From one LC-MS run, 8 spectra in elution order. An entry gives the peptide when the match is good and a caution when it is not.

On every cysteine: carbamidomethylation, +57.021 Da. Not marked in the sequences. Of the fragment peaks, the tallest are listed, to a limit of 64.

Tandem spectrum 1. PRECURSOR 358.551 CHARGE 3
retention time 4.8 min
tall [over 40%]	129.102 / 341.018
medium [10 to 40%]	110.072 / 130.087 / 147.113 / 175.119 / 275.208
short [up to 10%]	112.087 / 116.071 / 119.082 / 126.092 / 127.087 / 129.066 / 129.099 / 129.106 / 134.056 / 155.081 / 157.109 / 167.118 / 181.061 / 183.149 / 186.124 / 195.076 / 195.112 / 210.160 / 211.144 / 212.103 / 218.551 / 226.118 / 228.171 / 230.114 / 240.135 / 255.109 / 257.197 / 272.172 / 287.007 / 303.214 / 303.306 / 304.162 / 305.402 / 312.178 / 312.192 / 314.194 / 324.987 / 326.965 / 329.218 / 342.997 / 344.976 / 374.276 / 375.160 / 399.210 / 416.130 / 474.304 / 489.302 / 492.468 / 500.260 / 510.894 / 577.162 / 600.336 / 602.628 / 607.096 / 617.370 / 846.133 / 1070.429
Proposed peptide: KVTQQDVKK
Assignment confidence: almost certain
Next best: n/a
Intensity explained: 43%
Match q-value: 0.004
Labelled peaks:
* 129.102 = y1-H2O
* 130.087 = y1-NH3
* 147.113 = y1
* 210.160 = b2-H2O
* 211.144 = b2-NH3
* 228.171 = b2
* 257.197 = y2-H2O
* 275.208 = y2
* 312.192 = b3-NH3
* 329.218 = b3
* 374.276 = y3
* 489.302 = y4
* 600.336 = y5-NH3

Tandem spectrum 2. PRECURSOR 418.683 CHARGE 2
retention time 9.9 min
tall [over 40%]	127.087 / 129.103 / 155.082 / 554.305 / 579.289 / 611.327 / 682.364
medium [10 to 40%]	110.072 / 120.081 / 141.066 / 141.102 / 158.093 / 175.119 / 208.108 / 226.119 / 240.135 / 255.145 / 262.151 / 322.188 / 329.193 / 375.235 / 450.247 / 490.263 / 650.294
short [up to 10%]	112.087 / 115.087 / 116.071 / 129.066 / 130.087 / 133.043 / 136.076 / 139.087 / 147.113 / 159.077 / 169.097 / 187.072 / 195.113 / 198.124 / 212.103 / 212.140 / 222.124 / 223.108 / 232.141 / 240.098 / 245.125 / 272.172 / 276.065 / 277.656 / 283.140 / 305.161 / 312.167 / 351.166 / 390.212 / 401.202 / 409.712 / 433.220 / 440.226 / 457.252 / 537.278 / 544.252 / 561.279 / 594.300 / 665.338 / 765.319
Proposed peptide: ADCDISR
Assignment confidence: highly likely
Next best: n/a
Intensity explained: 14%
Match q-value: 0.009
Labelled peaks:
* 112.087 = immonium R-NH3
* 133.043 = immonium C(cam)
* 158.093 = y1-NH3
* 159.077 = a2
* 175.119 = y1
* 187.072 = b2
* 245.125 = y2-NH3
* 262.151 = y2
* 375.235 = y3
* 490.263 = y4
* 650.294 = y5
* 765.319 = y6

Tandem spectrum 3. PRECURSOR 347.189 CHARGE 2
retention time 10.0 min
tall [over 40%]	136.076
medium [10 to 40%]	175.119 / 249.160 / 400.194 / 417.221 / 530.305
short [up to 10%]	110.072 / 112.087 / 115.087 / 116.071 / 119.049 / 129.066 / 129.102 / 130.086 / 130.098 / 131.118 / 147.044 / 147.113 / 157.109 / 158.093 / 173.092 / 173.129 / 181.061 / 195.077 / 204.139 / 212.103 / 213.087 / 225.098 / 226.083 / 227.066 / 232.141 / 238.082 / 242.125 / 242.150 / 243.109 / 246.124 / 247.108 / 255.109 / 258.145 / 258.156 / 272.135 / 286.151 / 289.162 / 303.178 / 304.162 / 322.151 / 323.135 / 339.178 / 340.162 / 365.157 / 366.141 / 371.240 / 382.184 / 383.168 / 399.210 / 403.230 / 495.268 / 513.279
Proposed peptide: no reliable match

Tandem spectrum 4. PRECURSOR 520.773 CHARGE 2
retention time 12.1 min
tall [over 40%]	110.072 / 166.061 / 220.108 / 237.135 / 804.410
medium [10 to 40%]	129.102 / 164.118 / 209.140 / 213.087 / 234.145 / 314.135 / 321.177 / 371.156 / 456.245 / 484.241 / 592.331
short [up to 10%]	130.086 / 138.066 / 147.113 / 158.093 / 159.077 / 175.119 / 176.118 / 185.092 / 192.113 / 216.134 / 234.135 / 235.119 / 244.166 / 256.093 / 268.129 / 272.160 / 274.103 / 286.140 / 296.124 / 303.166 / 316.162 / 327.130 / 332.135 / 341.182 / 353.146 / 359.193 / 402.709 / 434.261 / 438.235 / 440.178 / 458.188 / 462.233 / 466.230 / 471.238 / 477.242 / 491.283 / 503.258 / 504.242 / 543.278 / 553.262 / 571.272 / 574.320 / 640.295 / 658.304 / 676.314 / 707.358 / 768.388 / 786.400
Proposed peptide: HVTEPKDSK
Assignment confidence: about even
Next best: n/a
Labelled peaks:
* 110.072 = immonium H
* 129.102 = y1-H2O
* 130.086 = y1-NH3
* 147.113 = y1
* 209.140 = a2
* 216.134 = y2-H2O
* 234.145 = y2
* 237.135 = b2
* 341.182 = int(PKD)
* 402.709 = y7++
* 456.245 = int(TEPK)
* 574.320 = y5
* 786.400 = y7-H2O
* 804.410 = y7

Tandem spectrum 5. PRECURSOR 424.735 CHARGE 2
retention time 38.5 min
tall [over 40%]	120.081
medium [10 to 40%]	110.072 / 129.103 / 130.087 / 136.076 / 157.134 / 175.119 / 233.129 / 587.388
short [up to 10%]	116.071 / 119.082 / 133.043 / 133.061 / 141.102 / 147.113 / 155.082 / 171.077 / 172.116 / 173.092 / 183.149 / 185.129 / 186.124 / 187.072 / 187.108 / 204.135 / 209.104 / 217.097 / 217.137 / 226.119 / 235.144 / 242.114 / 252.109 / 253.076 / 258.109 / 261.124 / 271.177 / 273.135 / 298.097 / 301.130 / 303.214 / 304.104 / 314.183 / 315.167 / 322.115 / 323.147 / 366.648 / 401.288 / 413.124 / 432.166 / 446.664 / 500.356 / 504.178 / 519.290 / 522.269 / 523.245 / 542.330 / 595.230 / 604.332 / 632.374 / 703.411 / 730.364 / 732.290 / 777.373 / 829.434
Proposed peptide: TCSVLLR
Assignment confidence: more likely than not
Next best: n/a
Labelled peaks:
* 133.043 = immonium C(cam)
* 175.119 = y1
* 271.177 = y2-NH3
* 401.288 = y3
* 500.356 = y4
* 587.388 = y5

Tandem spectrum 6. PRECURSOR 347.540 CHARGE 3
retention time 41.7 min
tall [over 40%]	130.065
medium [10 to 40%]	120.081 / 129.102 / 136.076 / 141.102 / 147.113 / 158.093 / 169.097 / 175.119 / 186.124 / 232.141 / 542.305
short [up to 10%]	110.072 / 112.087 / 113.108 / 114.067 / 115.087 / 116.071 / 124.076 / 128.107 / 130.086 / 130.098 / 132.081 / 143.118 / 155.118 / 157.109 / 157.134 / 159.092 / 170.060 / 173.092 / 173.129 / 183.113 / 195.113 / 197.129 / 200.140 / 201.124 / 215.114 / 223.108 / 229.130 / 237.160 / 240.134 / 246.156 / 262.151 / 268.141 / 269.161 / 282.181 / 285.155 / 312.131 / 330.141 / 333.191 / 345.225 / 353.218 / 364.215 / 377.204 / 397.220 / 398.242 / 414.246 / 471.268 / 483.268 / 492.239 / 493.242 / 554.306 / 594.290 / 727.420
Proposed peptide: no peptide assigned

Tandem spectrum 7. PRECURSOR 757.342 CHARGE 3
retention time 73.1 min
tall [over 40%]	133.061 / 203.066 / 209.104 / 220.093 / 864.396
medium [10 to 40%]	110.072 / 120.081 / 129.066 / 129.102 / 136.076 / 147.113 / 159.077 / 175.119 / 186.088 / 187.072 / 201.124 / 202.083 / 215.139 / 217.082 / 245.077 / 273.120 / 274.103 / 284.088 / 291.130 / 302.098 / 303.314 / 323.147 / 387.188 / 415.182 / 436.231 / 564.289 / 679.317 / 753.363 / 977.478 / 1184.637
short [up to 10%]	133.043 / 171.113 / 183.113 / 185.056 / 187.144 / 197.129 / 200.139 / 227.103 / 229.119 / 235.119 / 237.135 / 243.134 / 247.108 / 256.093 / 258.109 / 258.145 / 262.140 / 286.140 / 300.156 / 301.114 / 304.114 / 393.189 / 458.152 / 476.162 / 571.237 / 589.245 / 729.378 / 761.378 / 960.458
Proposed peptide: AHNLQDGQLSDTGDLGEDIASN
Assignment confidence: highly likely
Next best: n/a
Intensity explained: 67%
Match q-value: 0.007
Labelled peaks:
* 110.072 = immonium H
* 133.061 = y1
* 159.077 = int(TG)
* 171.113 = int(LG)
* 183.113 = int(LS-H2O)
* 186.088 = int(GQ)
* 187.072 = int(GE)
* 201.124 = int(LS)
* 202.083 = y2-H2O
* 203.066 = y2-NH3
* 209.104 = b2
* 217.082 = int(DT)
* 220.093 = y2
* 229.119 = int(DL)
* 245.077 = int(ED)
* 273.120 = y3-H2O
* 274.103 = y3-NH3
* 284.088 = int(GED-H2O)
* 286.140 = int(GDL)
* 291.130 = y3
* 300.156 = int(LGE)
* 301.114 = int(QDG)
* 302.098 = int(GED)
* 304.114 = int(SDT)
* 323.147 = b3
* 387.188 = y4-NH3
* 415.182 = int(DLGE)
* 436.231 = b4
* 564.289 = b5
* 679.317 = b6
* 864.396 = b8
* 960.458 = b9-NH3
* 977.478 = b9

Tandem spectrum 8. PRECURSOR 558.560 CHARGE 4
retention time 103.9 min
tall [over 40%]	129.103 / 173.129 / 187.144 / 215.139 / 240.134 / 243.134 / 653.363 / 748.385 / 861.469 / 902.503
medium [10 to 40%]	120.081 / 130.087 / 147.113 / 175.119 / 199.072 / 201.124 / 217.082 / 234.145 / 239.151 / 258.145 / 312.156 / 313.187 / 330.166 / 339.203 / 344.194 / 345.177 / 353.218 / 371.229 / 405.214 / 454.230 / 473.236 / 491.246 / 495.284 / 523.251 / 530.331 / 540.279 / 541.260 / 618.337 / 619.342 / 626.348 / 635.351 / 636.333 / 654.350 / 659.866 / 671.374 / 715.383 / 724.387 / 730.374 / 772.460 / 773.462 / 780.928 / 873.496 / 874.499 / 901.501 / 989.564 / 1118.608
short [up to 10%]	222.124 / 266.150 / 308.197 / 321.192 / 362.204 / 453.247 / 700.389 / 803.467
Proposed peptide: not identified

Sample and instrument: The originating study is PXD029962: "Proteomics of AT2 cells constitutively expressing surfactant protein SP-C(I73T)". Organism of origin: Mus musculus. Proteomic comparison of isolated lung alveolar type 2 cells from postnatal day 21 mice. Mice carry the surfactant protein C I73T knock-in mutation, with or without AT2-specific Emc3 deletion, and are compared with controls. The aim is to see how Emc3 loss changes the proteome altered by the mutation. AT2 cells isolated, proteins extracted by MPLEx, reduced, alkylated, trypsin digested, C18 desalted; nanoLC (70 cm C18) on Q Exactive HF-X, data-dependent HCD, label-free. Sample details: strain: C57BL/6J; material: isolated lung alveolar type 2 cells; genotype: wild type (WT/CreERT). Digest: trypsin. The fragmentation method was HCD.